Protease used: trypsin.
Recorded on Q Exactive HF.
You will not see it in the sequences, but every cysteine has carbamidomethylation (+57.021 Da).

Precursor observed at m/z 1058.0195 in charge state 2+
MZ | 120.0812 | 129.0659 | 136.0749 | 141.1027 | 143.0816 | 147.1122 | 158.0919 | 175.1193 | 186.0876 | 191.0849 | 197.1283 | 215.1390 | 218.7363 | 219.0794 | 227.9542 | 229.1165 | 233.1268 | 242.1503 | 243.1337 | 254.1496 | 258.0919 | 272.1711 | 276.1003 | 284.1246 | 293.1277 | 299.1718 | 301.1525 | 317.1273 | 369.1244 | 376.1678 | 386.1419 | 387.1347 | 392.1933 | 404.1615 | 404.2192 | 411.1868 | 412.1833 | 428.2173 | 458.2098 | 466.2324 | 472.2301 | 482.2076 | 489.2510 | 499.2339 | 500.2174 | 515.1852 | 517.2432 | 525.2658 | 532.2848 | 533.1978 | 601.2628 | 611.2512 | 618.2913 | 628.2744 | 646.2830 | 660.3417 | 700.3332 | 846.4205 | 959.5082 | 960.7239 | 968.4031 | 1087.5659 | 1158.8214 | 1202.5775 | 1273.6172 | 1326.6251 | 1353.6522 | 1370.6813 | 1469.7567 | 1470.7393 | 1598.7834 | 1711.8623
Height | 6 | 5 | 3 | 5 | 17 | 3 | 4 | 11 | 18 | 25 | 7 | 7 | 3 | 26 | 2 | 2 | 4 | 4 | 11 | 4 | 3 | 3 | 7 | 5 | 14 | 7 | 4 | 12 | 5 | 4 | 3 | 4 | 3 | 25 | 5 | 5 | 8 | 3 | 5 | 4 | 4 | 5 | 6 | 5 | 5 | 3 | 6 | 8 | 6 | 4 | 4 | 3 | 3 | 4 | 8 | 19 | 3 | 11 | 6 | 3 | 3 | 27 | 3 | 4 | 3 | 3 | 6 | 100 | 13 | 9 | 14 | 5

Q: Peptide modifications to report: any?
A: No, none to report.

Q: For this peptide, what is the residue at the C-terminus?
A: That is arginine (R).

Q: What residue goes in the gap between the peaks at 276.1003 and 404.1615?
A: gap=128.0612; residue=glutamine (Q); residue mass=128.0586

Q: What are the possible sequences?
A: SMGQIEVPADQLWGAQTQR (0.99)

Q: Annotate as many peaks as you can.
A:
y1 +R: 175.1193
y3 +TQ: 404.2192
y4 +Q: 532.2848
y6 +GA: 660.3417
y7 +W: 846.4205
y8 +L: 959.5082
y9 +Q: 1087.5659
y10 +D: 1202.5775
y11 +A: 1273.6172
y12 +P: 1370.6813
y13 +V: 1469.7567
y14 +E: 1598.7834
y15 +I: 1711.8623
b2 +SM: 219.0794
b3 +G: 276.1003
b4 +Q: 404.1615
b5 +I: 517.2432
b6 +E: 646.2830
y1-NH3: 158.0919
y12-NH3: 1353.6522
b3-H2O: 258.0919
b4-H2O: 386.1419
b4-NH3: 387.1347
b5-H2O: 499.2339
b5-NH3: 500.2174
b6-H2O: 628.2744
a2: 191.0849
a5: 489.2510
a6: 618.2913
internal GA: 129.0659
internal GQ: 186.0876
internal VP: 197.1283
internal IE-CO: 215.1390
internal EV: 229.1165
internal QI: 242.1503
internal IE: 243.1337
internal PAD: 284.1246
internal GQI: 299.1718
internal AQT: 301.1525
internal MGQ: 317.1273
internal PADQ: 412.1833
internal PADQL: 525.2658